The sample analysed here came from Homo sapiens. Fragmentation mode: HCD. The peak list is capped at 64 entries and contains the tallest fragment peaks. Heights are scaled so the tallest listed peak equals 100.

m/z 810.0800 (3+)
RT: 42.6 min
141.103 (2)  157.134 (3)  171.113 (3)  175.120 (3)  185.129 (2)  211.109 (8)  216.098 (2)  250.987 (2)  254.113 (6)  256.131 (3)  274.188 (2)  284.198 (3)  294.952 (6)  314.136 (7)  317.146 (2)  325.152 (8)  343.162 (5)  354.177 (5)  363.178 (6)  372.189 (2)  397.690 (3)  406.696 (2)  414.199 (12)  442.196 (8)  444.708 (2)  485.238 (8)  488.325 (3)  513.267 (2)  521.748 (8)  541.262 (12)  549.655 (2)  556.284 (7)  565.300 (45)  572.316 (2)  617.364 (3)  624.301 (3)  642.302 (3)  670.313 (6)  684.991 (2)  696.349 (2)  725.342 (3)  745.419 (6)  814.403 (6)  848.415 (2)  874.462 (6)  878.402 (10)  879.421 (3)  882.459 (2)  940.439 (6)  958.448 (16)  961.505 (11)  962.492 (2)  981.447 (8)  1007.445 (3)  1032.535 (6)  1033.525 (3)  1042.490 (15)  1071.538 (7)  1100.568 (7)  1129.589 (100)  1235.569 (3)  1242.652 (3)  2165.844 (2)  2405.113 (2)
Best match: [Acetyl]-SVPTDGAVTTSQIPASEQETLVR
How sure: secure
Modified residues: acetylation on the N-terminus
Formula: C102H170N28O40
Mass error: +2.2 ppm
Cleavages seen: 12 of 22
Protein: E3 ubiquitin-protein ligase Mdm2 (MDM2, Q00987)
Organism: Homo sapiens
Precursor neutral mass: 2427.218 Da
Assignments:
175.120,y1
274.188,y2
488.325,y4
617.364,y5
745.419,y6
874.462,y7
961.505,y8
1032.535,y9
1129.589,y10
565.300,y10^2
1242.652,y11
1100.568,y21^2
670.313,b7
556.284,y10-18^2
211.109,b2-18
171.113,int. AV
216.098,int. SQ
256.131,int. PAS
314.136,int. PTD
317.146,int. TSQ
343.162,int. DGAV
442.196,int. PTDGA
541.262,int. PTDGAV